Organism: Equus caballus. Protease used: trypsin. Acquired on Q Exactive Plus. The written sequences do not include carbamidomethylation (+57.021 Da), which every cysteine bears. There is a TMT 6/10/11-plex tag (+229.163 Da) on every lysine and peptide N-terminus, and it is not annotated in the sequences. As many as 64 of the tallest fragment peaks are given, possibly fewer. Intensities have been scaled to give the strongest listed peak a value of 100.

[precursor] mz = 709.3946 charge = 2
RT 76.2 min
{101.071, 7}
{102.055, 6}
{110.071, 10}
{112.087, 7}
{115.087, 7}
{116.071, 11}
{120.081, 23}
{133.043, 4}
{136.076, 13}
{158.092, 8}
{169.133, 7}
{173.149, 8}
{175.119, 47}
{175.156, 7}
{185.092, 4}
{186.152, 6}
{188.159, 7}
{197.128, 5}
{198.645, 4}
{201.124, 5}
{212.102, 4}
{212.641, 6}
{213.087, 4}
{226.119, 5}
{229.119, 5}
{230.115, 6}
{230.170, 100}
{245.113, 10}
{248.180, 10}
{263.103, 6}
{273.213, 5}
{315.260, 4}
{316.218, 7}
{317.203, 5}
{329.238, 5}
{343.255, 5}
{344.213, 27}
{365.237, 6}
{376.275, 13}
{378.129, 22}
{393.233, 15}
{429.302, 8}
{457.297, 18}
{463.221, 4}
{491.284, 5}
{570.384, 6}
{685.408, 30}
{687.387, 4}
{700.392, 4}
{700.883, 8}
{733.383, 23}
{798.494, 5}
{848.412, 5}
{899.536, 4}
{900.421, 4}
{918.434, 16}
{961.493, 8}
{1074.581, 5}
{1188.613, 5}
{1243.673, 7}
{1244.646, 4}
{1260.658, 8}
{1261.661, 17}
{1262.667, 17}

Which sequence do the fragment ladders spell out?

Converting the precursor at m/z 709.3946 (2+) to neutral mass gives 1416.775 Da.

Beginning at water plus a proton (19.018), read the y ions from the C-terminus:
y1 175.119: +156.101 = R
y ion 733.383: +558.264 = an unread stretch
y ion 848.412: +115.029 = D
y ion 961.493: +113.081 = L/I
y ion 1074.581: +113.088 = L/I
Gap from the last y ion to MH+: 343.20 = N with the terminal +229.16

The b ions, taken from the N-terminus, build up from a proton (1.007):
b1 344.213: +343.206 = N with the terminal +229.16
b2 457.297: +113.084 = L/I
b3 570.384: +113.087 = L/I
b4 685.408: +115.024 = D
b5 798.494: +113.086 = L/I
b6 899.536: +101.042 = T
b ion 1243.673: +344.137 = an unread stretch
Subtract the last b ion from the whole peptide (MH+, less water): 156.10 = R

So far the sequence reads NLLDLT[gap 344.137]R, with masses in place of the unread parts. L = Leu or Ile.

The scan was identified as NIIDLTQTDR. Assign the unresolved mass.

344.137 = QTD (calculated 344.133)
Calculated mass 1416.778 Da; observed 1416.775 Da.

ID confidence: 0.99
Peaks accounted for: y1 at 175.119; y6 at 733.383; y7 at 848.412; y8 at 961.493; y9 at 1074.581; b1 at 344.213; b2 at 457.297; b3 at 570.384; b4 at 685.408; b5 at 798.494; b6 at 899.536; b9 at 1243.673; y1-17 at 158.092; a1 at 316.218; a2 at 429.302; parent-18^2 at 700.392; parent-17^2 at 700.883; Imm-Q at 101.071; Imm-R-17 at 112.087; cleaved tag at 230.170